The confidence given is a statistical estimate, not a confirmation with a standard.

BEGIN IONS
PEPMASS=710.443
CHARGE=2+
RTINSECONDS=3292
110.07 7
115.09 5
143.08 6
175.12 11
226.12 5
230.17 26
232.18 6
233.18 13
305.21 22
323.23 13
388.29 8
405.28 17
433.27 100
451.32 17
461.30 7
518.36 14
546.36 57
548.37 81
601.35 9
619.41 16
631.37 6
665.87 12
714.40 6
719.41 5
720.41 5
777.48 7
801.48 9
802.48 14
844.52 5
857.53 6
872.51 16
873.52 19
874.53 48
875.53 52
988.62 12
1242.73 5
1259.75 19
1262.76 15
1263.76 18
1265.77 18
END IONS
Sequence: (+304.21)-QLPGTAPK(+304.21)
P(correct): 99%
Modified residues: a TMTpro tag on the N-terminus and a TMTpro tag on K8
Explained intensity: 62%
Bonds covered: 6 of 7
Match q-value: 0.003
Observed mass: 1418.871 Da
Stretches of unproven order: G4-T5
Fragment annotation:
| m/z | ion |
|---|---|
| 305.21 | cleaved tag |
| 405.28 | a1 |
| 433.27 | b1 |
| 451.32 | y1 |
| 518.36 | a2 |
| 546.36 | b2 |
| 548.37 | y2 |
| 619.41 | y3 |
| 777.48 | y5 |
| 801.48 | b5 |
| 844.52 | a6 |
| 872.51 | b6 |
| 874.53 | y6 |
| 875.53 | y6 isotope |

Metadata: Sampled organism(s): Homo sapiens. Peptides were generated by digestion with trypsin. Measured on Orbitrap Exploris 480 (HCD).